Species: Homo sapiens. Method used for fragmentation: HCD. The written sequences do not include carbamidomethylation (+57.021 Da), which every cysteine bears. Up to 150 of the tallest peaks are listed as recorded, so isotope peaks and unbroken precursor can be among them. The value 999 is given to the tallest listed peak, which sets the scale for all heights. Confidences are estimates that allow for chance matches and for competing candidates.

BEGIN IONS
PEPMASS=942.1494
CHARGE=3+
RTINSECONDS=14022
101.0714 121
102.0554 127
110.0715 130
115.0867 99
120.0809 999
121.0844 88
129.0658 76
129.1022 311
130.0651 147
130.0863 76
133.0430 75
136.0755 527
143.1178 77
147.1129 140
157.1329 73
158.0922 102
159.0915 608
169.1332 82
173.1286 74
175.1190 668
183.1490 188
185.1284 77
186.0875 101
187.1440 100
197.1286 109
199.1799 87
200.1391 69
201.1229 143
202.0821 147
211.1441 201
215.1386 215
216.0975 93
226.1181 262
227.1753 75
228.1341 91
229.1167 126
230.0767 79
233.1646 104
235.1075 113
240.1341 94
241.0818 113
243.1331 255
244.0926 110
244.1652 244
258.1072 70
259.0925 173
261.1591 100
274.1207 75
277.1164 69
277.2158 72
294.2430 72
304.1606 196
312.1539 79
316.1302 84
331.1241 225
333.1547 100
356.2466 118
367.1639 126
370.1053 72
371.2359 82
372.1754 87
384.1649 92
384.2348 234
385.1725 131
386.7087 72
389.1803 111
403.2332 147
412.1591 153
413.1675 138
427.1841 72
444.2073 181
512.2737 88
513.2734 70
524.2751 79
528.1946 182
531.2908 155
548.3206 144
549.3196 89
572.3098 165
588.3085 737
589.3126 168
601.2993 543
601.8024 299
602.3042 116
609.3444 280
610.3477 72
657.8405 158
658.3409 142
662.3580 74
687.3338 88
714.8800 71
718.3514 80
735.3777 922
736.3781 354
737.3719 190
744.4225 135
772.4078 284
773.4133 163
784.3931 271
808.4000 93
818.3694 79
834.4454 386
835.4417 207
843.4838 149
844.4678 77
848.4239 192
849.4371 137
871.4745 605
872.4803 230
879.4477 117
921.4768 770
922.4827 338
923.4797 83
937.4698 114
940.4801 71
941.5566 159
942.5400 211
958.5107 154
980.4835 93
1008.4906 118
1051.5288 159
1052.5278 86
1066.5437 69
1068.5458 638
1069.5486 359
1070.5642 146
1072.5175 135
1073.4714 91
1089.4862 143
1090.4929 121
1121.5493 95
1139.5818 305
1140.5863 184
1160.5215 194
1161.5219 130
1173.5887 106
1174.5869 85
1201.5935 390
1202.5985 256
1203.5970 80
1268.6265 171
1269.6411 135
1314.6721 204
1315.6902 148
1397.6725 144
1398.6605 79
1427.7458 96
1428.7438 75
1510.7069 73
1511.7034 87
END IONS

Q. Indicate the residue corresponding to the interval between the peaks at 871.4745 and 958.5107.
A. The interval measures 87.0362 and matches serine (S), residue mass 87.0320.

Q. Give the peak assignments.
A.
175.1190	y1 +R
304.1606	y2 +E
403.2332	y3 +V
531.2908	y4 +Q
588.3085	y5 +G
735.3777	y6 +F
834.4454	y7 +V
921.4768	y8 +S
1068.5458	y9 +F
1139.5818	y10 +A
1268.6265	y11 +E
1397.6725	y12 +E
384.2348	b3 +RNL
609.3444	b5 +PQ
772.4078	b6 +Y
386.7087	b6++
871.4745	b7 +V
958.5107	b8 +S
1201.5935	b10 +NE
601.2993	b10++
1314.6721	b11 +L
657.8405	b11++
1427.7458	b12 +L
158.0922	y1-NH3
513.2734	y4-H2O
718.3514	y6-NH3
1051.5288	y9-NH3
843.4838	a7
183.1490	internal LP-CO
186.0875	internal GQ
199.1799	internal LL-CO
200.1391	internal NL-CO
201.1229	internal VE-CO
202.0821	internal SN
211.1441	internal LP
215.1386	internal EL-CO
216.0975	internal NE-CO
226.1181	internal PQ
227.1753	internal LL
228.1341	internal NL
229.1167	internal VE
235.1075	internal FS
241.0818	internal EE-H2O
243.1331	internal EL
244.0926	internal NE
259.0925	internal EE
331.1241	internal SNE
333.1547	internal FGQ
372.1754	internal LEE
389.1803	internal PQY
444.2073	internal SNEL
101.0714	Imm-Q
102.0554	Imm-E
120.0809	Imm-F
136.0755	Imm-Y
121.0844	Imm-F isotope
589.3126	y5 isotope
601.8024	b10++ isotope
602.3042	b10++ 2nd isotope
610.3477	b5 isotope
658.3409	b11++ isotope
736.3781	y6 isotope
773.4133	b6 isotope
835.4417	y7 isotope
872.4803	b7 isotope
922.4827	y8 isotope
923.4797	y8 2nd isotope
1052.5278	y9-NH3 isotope
1069.5486	y9 isotope
1140.5863	y10 isotope
1202.5985	b10 isotope
1203.5970	b10 2nd isotope
1428.7438	b12 isotope

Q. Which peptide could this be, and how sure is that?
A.
1) RNLPQYVSNELLEEAFSVFGQVER (confidence 0.99)

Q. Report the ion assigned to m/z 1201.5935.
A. At m/z 1201.5935 the ion is b10, which denotes the first 10 residues (RNLPQYVSNE), charge 1+.